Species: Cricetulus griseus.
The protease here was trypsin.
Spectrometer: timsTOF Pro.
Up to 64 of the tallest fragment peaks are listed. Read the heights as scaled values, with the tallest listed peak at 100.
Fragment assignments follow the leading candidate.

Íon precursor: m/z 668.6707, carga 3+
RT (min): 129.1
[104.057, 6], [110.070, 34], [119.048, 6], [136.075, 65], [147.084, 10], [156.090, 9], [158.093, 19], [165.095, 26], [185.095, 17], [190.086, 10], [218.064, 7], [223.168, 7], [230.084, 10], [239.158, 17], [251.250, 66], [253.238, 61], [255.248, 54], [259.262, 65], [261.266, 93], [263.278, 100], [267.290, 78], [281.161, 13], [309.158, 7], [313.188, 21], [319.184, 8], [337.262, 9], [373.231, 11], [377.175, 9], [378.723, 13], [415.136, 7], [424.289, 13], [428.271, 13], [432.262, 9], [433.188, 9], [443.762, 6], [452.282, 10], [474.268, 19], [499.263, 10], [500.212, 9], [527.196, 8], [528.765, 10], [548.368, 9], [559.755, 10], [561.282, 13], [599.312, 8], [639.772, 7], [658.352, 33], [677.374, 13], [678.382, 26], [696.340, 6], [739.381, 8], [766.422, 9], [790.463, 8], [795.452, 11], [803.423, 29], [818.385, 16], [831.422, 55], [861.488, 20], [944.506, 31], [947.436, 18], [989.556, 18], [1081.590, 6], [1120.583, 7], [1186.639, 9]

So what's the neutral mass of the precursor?
From (m/z − 1.00728) × 3 we get 2002.990 Da.

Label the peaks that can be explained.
{"474.268": "y4", "658.352": "y6 +PS", "818.385": "y7 +C(cam)", "947.436": "y8 +E", "452.282": "b1 +(tmtpro)-F", "831.422": "b4 +SEY", "944.506": "b5 +L", "1186.639": "b7 +LE", "158.093": "y1-NH3", "424.289": "a1", "803.423": "a4", "136.075": "imm. Y"}

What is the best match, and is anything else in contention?
(tmtpro)-FSEYLLEC(cam)PSAEVR, probability 0.99